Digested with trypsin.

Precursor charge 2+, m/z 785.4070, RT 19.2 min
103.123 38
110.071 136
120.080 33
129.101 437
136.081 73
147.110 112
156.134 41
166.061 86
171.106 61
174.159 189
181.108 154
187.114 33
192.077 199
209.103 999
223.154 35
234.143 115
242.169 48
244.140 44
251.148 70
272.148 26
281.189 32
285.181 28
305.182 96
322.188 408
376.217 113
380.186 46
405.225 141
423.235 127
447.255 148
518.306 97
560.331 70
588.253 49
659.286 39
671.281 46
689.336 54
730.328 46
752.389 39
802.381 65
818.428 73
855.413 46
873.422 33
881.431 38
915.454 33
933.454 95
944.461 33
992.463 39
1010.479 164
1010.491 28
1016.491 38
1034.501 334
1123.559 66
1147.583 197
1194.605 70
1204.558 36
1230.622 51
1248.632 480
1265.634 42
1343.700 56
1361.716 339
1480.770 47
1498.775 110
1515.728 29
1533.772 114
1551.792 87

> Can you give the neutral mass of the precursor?
1568.799 Da [(m/z − 1.00728) × 2].

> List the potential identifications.
- AHLTITDEEIAAASK, probability 99%

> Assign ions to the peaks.
* 110.071 = imm H
* 129.101 = y1-H2O
* 147.110 = y1
* 181.108 = a2
* 209.103 = b2
* 223.154 = internal HL-CO
* 234.143 = y2
* 251.148 = internal HL
* 305.182 = y3
* 322.188 = b3
* 376.217 = y4
* 405.225 = b4-H2O
* 423.235 = b4
* 447.255 = y5
* 518.306 = b5-H2O
* 752.389 = b7
* 818.428 = y8
* 881.431 = b8
* 933.454 = y9
* 992.463 = b9-H2O
* 1010.479 = b9
* 1016.491 = y10-H2O
* 1034.501 = y10
* 1123.559 = b10
* 1147.583 = y11
* 1194.605 = b11
* 1230.622 = y12-H2O
* 1248.632 = y12
* 1265.634 = b12
* 1343.700 = y13-H2O
* 1361.716 = y13
* 1480.770 = y14-H2O
* 1498.775 = y14